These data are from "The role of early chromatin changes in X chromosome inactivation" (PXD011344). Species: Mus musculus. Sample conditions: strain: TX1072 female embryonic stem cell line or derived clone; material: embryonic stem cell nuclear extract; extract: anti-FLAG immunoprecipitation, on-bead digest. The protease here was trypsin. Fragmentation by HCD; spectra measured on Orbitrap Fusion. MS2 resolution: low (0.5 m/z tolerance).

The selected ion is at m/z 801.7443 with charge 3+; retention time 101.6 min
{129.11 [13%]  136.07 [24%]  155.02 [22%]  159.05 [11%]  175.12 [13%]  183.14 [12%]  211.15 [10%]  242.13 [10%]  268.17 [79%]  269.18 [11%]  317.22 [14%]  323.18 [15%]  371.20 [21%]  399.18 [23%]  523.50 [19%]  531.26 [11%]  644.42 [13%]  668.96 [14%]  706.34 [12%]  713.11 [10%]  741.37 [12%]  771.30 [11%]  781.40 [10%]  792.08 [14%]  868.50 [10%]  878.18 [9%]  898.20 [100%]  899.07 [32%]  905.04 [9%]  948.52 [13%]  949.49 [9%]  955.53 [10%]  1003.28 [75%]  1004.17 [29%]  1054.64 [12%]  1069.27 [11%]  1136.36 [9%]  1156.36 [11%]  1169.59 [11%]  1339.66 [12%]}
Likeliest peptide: PGLMPLPDTAAGLDWSHLVDAAR
How sure: 0.99
Next best: n/a
Mods: none
Molecular formula: C107H167N29O32S
Theoretical neutral mass: 2402.2053 Da
Share of listed intensity explained: 64%
Protein match: Signal-induced proliferation-associated 1-like protein 2 (Sipa1l2, Q80TE4)
Organism: Mus musculus
Termini: one end was not made by the enzyme
Order not fixed by the main ion series: P1-G2, P5-L6, P7-D8, G12-L13, V19-D20
Labelled peaks:
mz,ion
155.02,b(2)
159.05,immonium W
175.12,y(1)
268.17,b(3)
317.22,y(3)
323.18,y(6) 2+
371.20,a(4)
399.18,b(4)
531.26,y(5)
644.42,y(6)
706.34,b(7) or y(13) 2+
741.37,y(14) 2+
781.40,y(7)
792.08,y(15) 2+
868.50,y(8)
898.20,y(17) 2+
1003.28,y(19) 2+
1054.64,y(9)
1169.59,y(10)
1339.66,y(12)